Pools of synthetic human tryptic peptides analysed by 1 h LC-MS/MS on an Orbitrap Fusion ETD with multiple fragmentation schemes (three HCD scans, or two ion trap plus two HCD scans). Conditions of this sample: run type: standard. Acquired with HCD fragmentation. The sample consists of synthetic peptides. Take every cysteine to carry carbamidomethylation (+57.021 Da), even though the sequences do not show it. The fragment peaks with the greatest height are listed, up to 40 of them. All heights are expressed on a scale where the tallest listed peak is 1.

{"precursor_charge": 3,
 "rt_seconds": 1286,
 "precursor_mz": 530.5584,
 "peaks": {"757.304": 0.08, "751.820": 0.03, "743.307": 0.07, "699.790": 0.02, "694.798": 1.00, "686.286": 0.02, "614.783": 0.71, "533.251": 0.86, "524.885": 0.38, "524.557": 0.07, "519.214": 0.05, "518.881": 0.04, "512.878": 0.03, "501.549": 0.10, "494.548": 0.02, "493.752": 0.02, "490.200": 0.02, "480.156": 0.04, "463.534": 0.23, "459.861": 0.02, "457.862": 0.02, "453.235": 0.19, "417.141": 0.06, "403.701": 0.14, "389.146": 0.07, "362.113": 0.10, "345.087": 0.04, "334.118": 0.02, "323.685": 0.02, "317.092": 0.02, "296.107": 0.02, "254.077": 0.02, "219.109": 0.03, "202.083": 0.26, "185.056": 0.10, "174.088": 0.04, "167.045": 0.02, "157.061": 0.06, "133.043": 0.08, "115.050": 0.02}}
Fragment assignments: y5^2 323.685, y6^2 403.701, y7^2 453.235, y8^2 533.251, y9^2 614.783, y10^2 694.798, y10^3 463.534, y11^2 751.820, y11^3 501.549, b2 202.083, b3 362.113, y10-17^2 686.286, y11-17^2 743.307, b2-17 185.056, b3-17 345.087, a2 174.088, a3 334.118, precursor-18^3 524.557, precursor-17^3 524.885, CVE internal 389.146, imm. C(cam) 133.043
Call: SNCYCVCVERSR, confident
Monoisotopic mass: 1588.6545 Da; Intensity explained: 88%; Cleavages seen: 7 of 11; Neutral mass: 1588.653 Da; Order taken from the database: V8-R12